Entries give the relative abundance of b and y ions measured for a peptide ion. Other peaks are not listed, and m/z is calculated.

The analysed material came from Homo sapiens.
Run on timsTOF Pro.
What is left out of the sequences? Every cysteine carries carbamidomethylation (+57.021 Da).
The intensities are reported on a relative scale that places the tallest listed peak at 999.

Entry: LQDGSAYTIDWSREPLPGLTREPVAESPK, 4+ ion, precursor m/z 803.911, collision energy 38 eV
<pre>
357.1768   747 = b3
460.2402   616 = y4
501.2303   999 = b5
860.4674   575 = y16^2+
1380.7482   262 = y13
</pre>

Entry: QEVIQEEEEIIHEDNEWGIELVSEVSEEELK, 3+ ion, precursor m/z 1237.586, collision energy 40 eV
<pre>
389.2395   523 = y3
727.3621   999 = b6
734.3567   934 = y6
833.4251   486 = y7
856.4047   644 = b7
861.3969   523 = b14^2+
962.4677   560 = y8
1049.4998   252 = y9
1075.9792   850 = b17^2+
1148.5681   401 = y10
1225.5533   654 = b20^2+
1299.1345   952 = y22^2+
1331.6296   224 = b22^2+
</pre>

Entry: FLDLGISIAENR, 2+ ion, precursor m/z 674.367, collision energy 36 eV
<pre>
289.1619   548 = y2
376.1867   524 = b3
418.2045   637 = y3
489.2416   362 = y4
546.2922   765 = b5
602.3256   475 = y5
689.3577   999 = y6
802.4418   637 = y7
859.4632   822 = y8
859.4924   491 = b8
972.5472   758 = y9
1087.5742   628 = y10
1200.6583   72 = y11
</pre>

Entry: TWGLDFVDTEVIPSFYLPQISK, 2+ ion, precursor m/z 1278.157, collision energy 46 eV
<pre>
572.3402   999 = y5
573.2667   75 = b5
685.4243   56 = y6
720.3351   375 = b6
819.4036   269 = b7
848.4876   637 = y7
934.4305   237 = b8
995.5560   75 = y8
1035.4781   331 = b9
1164.5208   368 = b10
1179.6409   175 = y10
1263.5892   169 = b11
1292.7249   56 = y11
</pre>

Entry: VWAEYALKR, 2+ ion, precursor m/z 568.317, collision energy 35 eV
<pre>
286.1550   317 = b2
416.2980   179 = y3
487.3351   334 = y4
650.3984   155 = y5
779.4410   170 = y6
850.4781   999 = y7
1036.5575   66 = y8
</pre>

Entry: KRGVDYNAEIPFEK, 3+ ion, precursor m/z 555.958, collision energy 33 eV
<pre>
278.6637   565 = b5^2+
360.1954   875 = b6^2+
423.2238   496 = y3
517.2567   921 = b9^2+
520.2766   689 = y4
556.3202   527 = b5
633.3607   465 = y5
719.3835   705 = b6
762.4033   581 = y6
833.4265   999 = b7
833.4404   658 = y7
904.4636   503 = b8
1033.5061   534 = b9
</pre>

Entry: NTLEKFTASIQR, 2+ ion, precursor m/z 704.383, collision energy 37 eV
<pre>
329.1819   765 = b3
503.2936   445 = y4
574.3307   414 = y5
675.3784   999 = y6
733.3879   351 = b6
822.4468   882 = y7
950.5418   460 = y8
1079.5844   281 = y9
1192.6685   468 = y10
</pre>

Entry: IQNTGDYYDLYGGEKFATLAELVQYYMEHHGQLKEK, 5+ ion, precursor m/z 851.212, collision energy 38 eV
<pre>
356.1928   803 = b3
420.2403   349 = y7^2+
457.2405   380 = b4
514.2620   428 = b5
517.3344   301 = y4
553.2911   513 = y9^2+
629.2889   127 = b6
700.3430   619 = y11^2+
781.8746   333 = y12^2+
845.9039   999 = y13^2+
895.4382   491 = y14^2+
951.9802   645 = y15^2+
955.4156   333 = b8
968.4416   365 = b17^2+
1016.5015   449 = y16^2+
1052.0200   444 = y17^2+
1175.5474   407 = b21^2+
1268.1387   407 = y21^2+
</pre>

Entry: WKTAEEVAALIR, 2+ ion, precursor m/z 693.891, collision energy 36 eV
<pre>
315.1815   853 = b2
472.3242   905 = y4
487.2664   989 = b4
543.3613   739 = y5
642.4297   770 = y6
745.3515   999 = b6
771.4723   395 = y7
900.5149   843 = y8
971.5520   905 = y9
1072.5997   552 = y10
1212.6624   572 = b11
</pre>

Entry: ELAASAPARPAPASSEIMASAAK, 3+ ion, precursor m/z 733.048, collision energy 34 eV
<pre>
243.1339   603 = b2
447.2562   557 = y5
454.2313   416 = y9^2+
472.2402   422 = b5
578.2966   295 = y6
827.9327   603 = y17^2+
863.4512   677 = y18^2+
906.9673   738 = y19^2+
907.4553   637 = y9
942.4858   510 = y20^2+
978.0044   999 = y21^2+
994.4874   215 = y10
1162.5773   322 = y12
1233.6144   60 = y13
</pre>

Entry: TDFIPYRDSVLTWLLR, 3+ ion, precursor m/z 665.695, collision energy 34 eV
<pre>
364.1503   543 = b3
477.2344   433 = b4
587.3664   529 = y4
688.4141   382 = y5
759.9250   999 = y12^2+
801.4981   353 = y6
816.4670   536 = y13^2+
890.0012   962 = y14^2+
893.4516   338 = b7
900.5665   375 = y7
947.5147   279 = y15^2+
1102.6255   375 = y9
</pre>

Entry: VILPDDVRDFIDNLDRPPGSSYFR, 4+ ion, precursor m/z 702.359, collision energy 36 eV
<pre>
326.2438   837 = b3
647.8306   695 = y11^2+
704.8521   999 = y12^2+
716.3362   432 = y6
910.4418   236 = y8
</pre>

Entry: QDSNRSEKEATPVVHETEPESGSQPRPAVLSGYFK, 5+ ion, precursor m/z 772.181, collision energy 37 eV
<pre>
294.1812   429 = y2
409.1754   515 = b7^2+
514.2660   362 = y4
537.7441   533 = b9^2+
601.2689   441 = b5
601.2980   343 = y5
623.7866   490 = b11^2+
771.3813   386 = b14^2+
817.3435   337 = b7
861.9441   496 = y16^2+
904.4321   999 = b16^2+
910.4705   613 = y17^2+
945.4385   435 = b8
974.9918   294 = y18^2+
1025.5156   496 = y19^2+
</pre>